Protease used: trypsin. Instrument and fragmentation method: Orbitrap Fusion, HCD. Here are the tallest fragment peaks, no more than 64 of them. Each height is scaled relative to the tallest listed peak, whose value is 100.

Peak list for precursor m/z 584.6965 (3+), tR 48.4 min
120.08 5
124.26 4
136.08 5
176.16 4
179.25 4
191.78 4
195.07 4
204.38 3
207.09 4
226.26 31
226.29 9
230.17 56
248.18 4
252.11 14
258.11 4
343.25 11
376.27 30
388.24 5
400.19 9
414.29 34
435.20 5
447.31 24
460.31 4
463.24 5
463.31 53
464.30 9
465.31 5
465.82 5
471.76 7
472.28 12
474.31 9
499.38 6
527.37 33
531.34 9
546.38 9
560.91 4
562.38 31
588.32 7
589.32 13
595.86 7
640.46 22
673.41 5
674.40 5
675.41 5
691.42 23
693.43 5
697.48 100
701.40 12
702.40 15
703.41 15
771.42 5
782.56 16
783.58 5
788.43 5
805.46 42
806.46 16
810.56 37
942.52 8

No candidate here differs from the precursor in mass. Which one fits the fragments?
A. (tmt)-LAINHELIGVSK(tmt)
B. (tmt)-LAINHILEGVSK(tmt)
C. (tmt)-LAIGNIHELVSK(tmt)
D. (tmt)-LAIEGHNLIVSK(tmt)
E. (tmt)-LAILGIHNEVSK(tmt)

Candidate E.

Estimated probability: 0.99
Marked peaks:
230.17: intact tag
252.11: int(HN)
343.25: b1
376.27: y1
414.29: b2
463.31: y2
465.31: b7-18^2
471.76: y6^2
474.31: b7^2
499.38: a3
527.37: b3
531.34: b8^2
562.38: y3
595.86: b9^2
640.46: b4
673.41: y4-18
674.40: y4-17
691.42: y4
697.48: b5
782.56: a6
788.43: y5-17
805.46: y5
810.56: b6
942.52: y6